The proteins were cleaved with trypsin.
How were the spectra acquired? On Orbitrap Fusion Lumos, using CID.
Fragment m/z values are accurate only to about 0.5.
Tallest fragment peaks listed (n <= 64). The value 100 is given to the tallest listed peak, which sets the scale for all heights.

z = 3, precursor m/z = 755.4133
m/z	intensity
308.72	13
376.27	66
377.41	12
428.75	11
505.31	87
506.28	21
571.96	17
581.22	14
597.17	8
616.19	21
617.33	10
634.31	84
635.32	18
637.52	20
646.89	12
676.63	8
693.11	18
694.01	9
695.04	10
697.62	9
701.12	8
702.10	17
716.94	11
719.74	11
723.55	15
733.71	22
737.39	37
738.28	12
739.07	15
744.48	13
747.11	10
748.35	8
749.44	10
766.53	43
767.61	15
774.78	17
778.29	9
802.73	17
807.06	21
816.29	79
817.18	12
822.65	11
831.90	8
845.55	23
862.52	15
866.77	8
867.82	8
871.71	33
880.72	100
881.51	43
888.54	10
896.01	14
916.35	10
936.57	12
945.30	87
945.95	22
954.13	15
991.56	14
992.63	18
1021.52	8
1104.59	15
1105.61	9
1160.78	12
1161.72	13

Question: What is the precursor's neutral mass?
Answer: Result 2263.218 Da; calc: (m/z − 1.00728) × 3.

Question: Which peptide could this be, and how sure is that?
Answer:
- LHLPADDVVSIIEEVEEK[TMT6plex] [0.99]

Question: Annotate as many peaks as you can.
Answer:
376.27	y(1)+
505.31	y(2)+
634.31	y(3)+
862.52	y(5)+
991.56	y(6)+
1104.59	y(7)+
1160.78	b(11)+
637.52	b(12)++
702.10	b(13)++
766.53	b(14)++
816.29	b(15)++
880.72	b(16)++
945.30	b(17)++
571.96	b(11)-H2O++
807.06	b(15)-H2O++
871.71	b(16)-H2O++
377.41	y(1)+ isotope
506.28	y(2)+ isotope
635.32	y(3)+ isotope
1105.61	y(7)+ isotope